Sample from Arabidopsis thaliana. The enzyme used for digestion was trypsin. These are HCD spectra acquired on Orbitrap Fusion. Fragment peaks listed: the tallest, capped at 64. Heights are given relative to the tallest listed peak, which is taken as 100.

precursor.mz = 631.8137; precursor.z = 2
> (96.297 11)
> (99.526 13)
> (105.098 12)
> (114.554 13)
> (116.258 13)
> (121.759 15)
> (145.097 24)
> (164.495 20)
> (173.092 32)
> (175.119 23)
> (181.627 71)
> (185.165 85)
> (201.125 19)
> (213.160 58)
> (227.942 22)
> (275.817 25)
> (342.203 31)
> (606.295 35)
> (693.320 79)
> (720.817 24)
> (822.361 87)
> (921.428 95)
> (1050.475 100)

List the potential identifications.
* VIEVESSSEQR (very strong, 99%)

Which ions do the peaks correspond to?
y(9) 1050.475; y(8) 921.428; y(7) 822.361; a(2) 185.165; y(6) 693.320; b(2) 213.160; y(5) 606.295; b(3) 342.203; y(1) 175.119

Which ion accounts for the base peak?
What appears at m/z 1050.475 is y(9), namely the last 9 residues (EVESSSEQR), charge 1+.

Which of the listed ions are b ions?
b2 and b3.